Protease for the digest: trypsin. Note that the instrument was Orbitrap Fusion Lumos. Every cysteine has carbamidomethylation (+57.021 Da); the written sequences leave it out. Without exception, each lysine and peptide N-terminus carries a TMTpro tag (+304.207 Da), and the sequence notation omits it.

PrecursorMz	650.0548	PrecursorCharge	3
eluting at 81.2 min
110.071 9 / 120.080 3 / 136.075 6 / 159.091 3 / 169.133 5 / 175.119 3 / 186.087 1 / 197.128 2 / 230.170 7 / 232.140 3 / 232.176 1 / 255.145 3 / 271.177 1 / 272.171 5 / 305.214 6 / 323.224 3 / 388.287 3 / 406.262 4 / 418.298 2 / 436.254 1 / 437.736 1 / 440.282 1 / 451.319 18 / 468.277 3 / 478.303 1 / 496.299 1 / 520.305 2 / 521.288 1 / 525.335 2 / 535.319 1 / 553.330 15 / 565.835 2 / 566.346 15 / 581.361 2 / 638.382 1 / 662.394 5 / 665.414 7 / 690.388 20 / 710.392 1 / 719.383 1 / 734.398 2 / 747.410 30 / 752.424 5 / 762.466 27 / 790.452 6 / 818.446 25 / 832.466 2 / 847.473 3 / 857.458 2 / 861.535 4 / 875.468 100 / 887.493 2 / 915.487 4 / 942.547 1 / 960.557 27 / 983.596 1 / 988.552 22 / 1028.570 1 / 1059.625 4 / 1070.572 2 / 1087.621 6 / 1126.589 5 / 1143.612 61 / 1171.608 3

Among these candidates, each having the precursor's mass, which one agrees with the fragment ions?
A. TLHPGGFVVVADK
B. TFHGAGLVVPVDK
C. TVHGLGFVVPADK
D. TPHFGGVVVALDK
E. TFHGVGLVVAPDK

Which one? B, TFHGAGLVVPVDK. Matched b and y ion counts: 3 for A, 13 for B, 3 for C, 4 for D and 6 for E.

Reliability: 99%
Labelled peaks:
- 110.071: imm(H)
- 120.080: imm(F)
- 169.133: int. VP-CO
- 186.087: int. GAG
- 197.128: int. VP
- 305.214: cleaved tag
- 406.262: b1
- 451.319: y1
- 525.335: a2
- 535.319: b2-H2O
- 553.330: b2
- 566.346: y2
- 662.394: a3
- 665.414: y3
- 690.388: b3
- 747.410: b4
- 762.466: y4
- 790.452: a5
- 818.446: b5
- 847.473: a6
- 857.458: b6-H2O
- 861.535: y5
- 875.468: b6
- 960.557: a7
- 988.552: b7
- 1059.625: a8
- 1087.621: b8